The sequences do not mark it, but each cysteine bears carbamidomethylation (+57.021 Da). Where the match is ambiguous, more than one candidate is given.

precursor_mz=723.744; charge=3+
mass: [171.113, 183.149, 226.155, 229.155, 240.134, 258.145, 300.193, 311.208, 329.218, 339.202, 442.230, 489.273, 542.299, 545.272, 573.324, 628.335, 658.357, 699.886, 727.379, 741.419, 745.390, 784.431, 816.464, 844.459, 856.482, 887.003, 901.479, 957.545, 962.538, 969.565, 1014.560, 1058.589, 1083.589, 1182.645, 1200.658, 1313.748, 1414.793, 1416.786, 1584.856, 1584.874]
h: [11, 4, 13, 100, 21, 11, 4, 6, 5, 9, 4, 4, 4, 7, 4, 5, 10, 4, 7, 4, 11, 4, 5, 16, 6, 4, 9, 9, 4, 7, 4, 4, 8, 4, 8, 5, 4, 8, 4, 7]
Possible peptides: {"VASVPKFGDISVITKETPAPL": 0.98}
Modifications: none
Explained intensity: 69%
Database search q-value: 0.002
From protein: Nuclear pore complex protein npp-16 (npp-16, Q7K6X4)
Peak identities: y2 229.155, b3-H2O 240.134, internal-PK 226.155, b3 258.145, b2 171.113, internal-PKFGDI 658.357, b9 901.479, b4-H2O 339.202, b12 1200.658, b11-H2O 1083.589, y9 969.565, internal-PKFGD 545.272, y8 856.482, b13 1313.748, b11-H2O²⁺ 542.299, b14 1414.793, b10 1014.560, b12-H2O 1182.645, b17²⁺ 887.003, y3 300.193, b19-NH3²⁺ 962.538

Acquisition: Taxonomy: Caenorhabditis elegans. Experimental condition: strain: syp-4::ha(ie29); gfp::cosa-1(meIs8); genotype: HA-tagged SYP-4, GFP-tagged COSA-1; material: meiotic nuclei from germline; time: young adult (48 hours after L1); medium: peptone-enriched nematode growth medium with E. coli OP50; treatment: bait: anti-HA antibody (SYP-4::HA); extract: anti-HA immunoprecipitation, in-gel digestion. Cleaved with chymotrypsin.